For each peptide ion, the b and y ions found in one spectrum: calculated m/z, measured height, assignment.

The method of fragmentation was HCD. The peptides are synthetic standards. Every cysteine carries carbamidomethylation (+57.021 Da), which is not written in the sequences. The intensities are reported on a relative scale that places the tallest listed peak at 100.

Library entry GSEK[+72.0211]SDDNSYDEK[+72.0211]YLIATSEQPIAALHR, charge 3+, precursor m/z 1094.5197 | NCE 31
145.061 7 b2
175.119 22 y1
274.103 9 b3
312.178 26 y2
340.714 1 y6^2
389.240 12 y7^2
425.262 17 y3
453.269 5 y8^2
474.219 32 b4
496.299 23 y4
517.791 5 y9^2
561.251 8 b5
561.307 10 y10^2
567.336 22 y5
611.831 13 y11^2
647.349 29 y12^2
676.278 5 b6
680.420 2 y6
703.891 8 y13^2
760.433 10 y14^2
777.473 100 y7
791.305 13 b7
800.318 12 b13^2
841.965 4 y15^2
881.850 10 b14^2
905.348 6 b8
905.532 23 y8
938.392 8 b15^2
942.023 6 y16^2
992.380 3 b9
994.934 1 b16^2
1006.544 4 y17^2
1030.453 1 b17^2
1034.574 14 y9
1064.058 3 y18^2
1080.976 1 b18^2
1121.606 27 y10
1124.492 1 b19^2
1145.589 7 y19^2
1155.444 3 b10
1189.105 12 y20^2
1222.654 35 y11
1246.127 2 y21^2
1270.471 2 b11
1293.691 49 y12
1301.569 1 b22^2
1303.640 7 y22^2
1361.154 13 y23^2
1399.513 2 b12
1404.670 35 y24^2
1406.775 22 y13
1504.728 4 y25^2
1519.859 8 y14
1569.249 1 y26^2
1599.629 8 b13
1682.922 3 y15
1762.693 2 b14
1875.777 1 b15

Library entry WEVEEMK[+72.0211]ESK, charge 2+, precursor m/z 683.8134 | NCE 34
147.113 9 y1
234.145 21 y2
316.129 73 b2
363.187 18 y3
415.198 7 b3
544.240 2 b4
563.304 39 y4
567.245 21 b8^2
610.761 1 b9^2
673.283 2 b5
694.344 35 y5
804.323 1 b6
823.387 42 y6
952.429 61 y7
1051.498 100 y8
1180.540 36 y9

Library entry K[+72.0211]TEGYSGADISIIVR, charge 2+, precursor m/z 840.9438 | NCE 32
175.119 85 y1
302.171 86 b2
387.271 15 y3
398.180 15 b7^2
431.214 27 b3
488.235 31 b4
491.212 2 b9^2
500.355 7 y4
587.388 15 y5
591.270 1 b11^2
597.330 7 y11^2
647.812 3 b12^2
651.298 6 b5
700.472 26 y6
704.354 7 b13^2
795.352 14 b7
815.499 20 y7
866.389 6 b8
886.536 13 y8
943.557 48 y9
981.416 4 b9
1030.589 100 y10
1193.652 24 y11
1250.674 44 y12
1294.616 2 b12
1379.717 52 y13
1480.764 23 y14

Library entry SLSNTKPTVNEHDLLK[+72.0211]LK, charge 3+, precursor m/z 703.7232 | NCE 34
147.113 56 y1
201.123 80 b2
260.197 47 y2
288.155 14 b3
402.198 6 b4
415.224 4 b8^2
460.313 38 y3
469.787 41 y7^2
503.246 18 b5
573.397 21 y4
591.330 9 y9^2
631.341 13 b6
640.864 11 y10^2
654.831 5 b12^2
686.481 27 y5
691.388 9 y11^2
712.344 35 b13^2
728.394 5 b7
739.914 100 y12^2
768.886 21 b14^2
801.508 62 y6
803.962 23 y13^2
825.428 25 b15^2
829.441 5 b8
854.486 7 y14^2
911.507 10 y15^2
925.486 4 b16^2
928.510 9 b9
938.567 34 y7
955.023 27 y16^2
1067.609 15 y8
1171.595 11 b11
1181.652 31 y9
1280.721 9 y10
1381.769 8 y11
1478.821 73 y12
1649.849 4 b15

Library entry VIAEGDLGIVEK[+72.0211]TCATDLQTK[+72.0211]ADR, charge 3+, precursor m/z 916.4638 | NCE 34
175.119 100 y1
213.160 45 b2
284.197 14 b3
290.146 10 y2
361.183 16 y3
561.299 9 y4
585.288 13 b6
662.347 33 y5
755.393 12 b8
790.405 31 y6
868.477 26 b9
903.489 35 y7
1018.516 36 y8
1119.564 34 y9
1190.601 32 y10

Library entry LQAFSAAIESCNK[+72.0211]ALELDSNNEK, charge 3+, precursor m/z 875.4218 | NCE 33
147.113 24 y1
242.150 75 b2
276.155 8 y2
313.187 63 b3
390.198 21 y3
460.255 10 b4
504.241 28 y4
591.273 70 y5
618.325 17 b6
689.362 17 b7
706.300 89 y6
819.384 94 y7
948.427 100 y8
1061.511 97 y9
1132.548 86 y10
1178.551 62 b11
1332.664 21 y11

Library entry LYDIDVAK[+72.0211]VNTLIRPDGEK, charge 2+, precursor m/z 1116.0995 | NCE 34
147.113 7 y1
277.155 26 b2
333.177 21 y3
392.182 100 b3
505.266 6 b4
545.257 17 y5
620.293 21 b5
701.358 25 y6
719.361 9 b6
756.923 3 y13^2
790.398 5 b7
806.457 8 y14^2
814.442 14 y7
863.970 4 y15^2
920.512 3 y16^2
927.526 12 y8
978.525 6 b17^2
990.514 5 b8
1028.573 15 y9
1142.616 69 y10
1241.685 71 y11
1441.801 52 y12
1512.838 71 y13
1611.906 19 y14
1686.943 7 b14
1726.933 27 y15
1899.022 4 b16
1955.044 5 y17
1956.044 4 b17

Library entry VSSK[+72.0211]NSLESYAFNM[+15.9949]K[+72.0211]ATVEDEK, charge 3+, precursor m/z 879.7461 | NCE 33
147.113 36 y1
187.108 26 b2
276.155 100 y2
391.182 30 y3
520.225 27 y4
588.299 9 b5
619.293 11 y5
720.341 94 y6
791.378 28 y7
991.494 42 y8

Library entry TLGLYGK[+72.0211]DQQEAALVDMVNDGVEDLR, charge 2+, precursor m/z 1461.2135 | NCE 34
175.119 19 y1
215.139 13 b2
272.160 30 b3
288.203 100 y2
385.245 7 b4
403.230 11 y3
532.273 10 y4
548.308 4 b5
605.329 1 b6
631.341 3 y5
688.362 94 y6
803.389 12 y7
805.445 3 b7
917.432 37 y8
920.472 4 b8
1016.501 16 y9
1048.531 1 b9
1147.541 41 y10
1262.568 49 y11
1305.632 2 b11
1361.637 31 y12
1376.669 1 b12
1474.721 24 y13
1545.758 22 y14
1616.795 19 y15
1745.837 11 y16
1873.896 3 y17

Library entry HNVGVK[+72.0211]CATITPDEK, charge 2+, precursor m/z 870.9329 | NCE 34
147.113 18 y1
252.109 92 b2
276.155 41 y2
351.178 26 b3
391.182 12 y3
408.199 14 b4
488.235 100 y4
507.267 21 b5
517.745 20 y9^2
589.283 49 y5
617.803 49 y10^2
702.367 7 y6
707.383 22 b6
803.415 14 y7
874.452 6 y8

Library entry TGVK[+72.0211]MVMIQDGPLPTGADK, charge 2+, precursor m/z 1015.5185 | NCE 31
147.113 7 y1
159.076 5 b2
258.145 9 b3
262.140 12 y2
333.177 3 y3
390.198 20 y4
458.261 51 b4
491.246 8 y5
549.775 1 y11^2
588.294 100 b10^2
588.299 100 y6
589.301 53 b5
606.317 1 y12^2
688.370 37 b6
701.383 2 y7
721.371 1 y14^2
798.436 8 y8
819.410 21 b7
849.434 1 b16^2
855.457 51 y9
932.494 12 b8
936.484 1 y17^2
964.995 1 y18^2
970.484 31 y10
1060.553 3 b9
1098.543 32 y11
1175.580 4 b10
1211.627 28 y12
1232.601 1 b11
1329.654 1 b12
1342.667 58 y13
1441.736 34 y14
1442.738 22 b13
1572.776 24 y15
1640.839 1 b15
1768.897 1 b17
1772.892 2 y16
1883.924 1 b18

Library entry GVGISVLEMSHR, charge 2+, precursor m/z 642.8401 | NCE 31
157.097 23 b2
175.119 19 y1
214.119 42 b3
312.178 9 y2
327.203 7 b4
386.692 3 y6^2
399.210 14 y3
414.235 6 b5
436.226 3 y7^2
479.742 11 y8^2
513.303 3 b6
530.250 23 y4
536.284 3 y9^2
555.784 2 b11^2
564.795 10 y10^2
614.329 2 y11^2
626.387 1 b7
659.293 36 y5
755.430 1 b8
772.377 58 y6
871.445 25 y7
958.477 100 y8
973.502 1 b10
1071.562 4 y9
1110.561 1 b11
1128.583 20 y10

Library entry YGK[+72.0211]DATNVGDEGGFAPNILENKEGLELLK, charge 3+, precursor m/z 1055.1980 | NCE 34
147.113 30 y1
260.197 41 y2
373.281 26 y3
421.208 94 b3
502.324 20 y4
536.235 44 b4
607.272 21 b5
615.408 7 y5
672.429 36 y6
699.914 6 y12^2
708.320 8 b6
801.472 34 y7
805.462 68 y14^2
822.363 16 b7
840.980 18 y15^2
921.431 32 b8
929.567 23 y8
1036.057 9 y19^2
1043.609 41 y9
1122.081 24 y21^2
1171.616 10 y22^2
1172.652 68 y10
1285.736 60 y11
1314.679 7 y25^2
1336.565 9 b13
1398.820 13 y12
1609.916 100 y14
1680.953 23 y15

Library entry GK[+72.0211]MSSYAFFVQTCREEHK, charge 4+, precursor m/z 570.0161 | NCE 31
147.113 100 y1
207.111 6 y3^2
258.145 73 b2
363.170 9 y8^3
389.185 23 b3
399.179 15 b7^2
429.698 13 y6^2
476.217 6 b4
542.257 10 y4
546.247 7 b9^2
563.249 29 b5
622.283 65 b15^3
659.810 25 b11^2
710.334 21 b12^2
726.313 23 b6
797.350 15 b7
932.921 23 b15^2
944.418 19 b8
1065.972 2 b17^2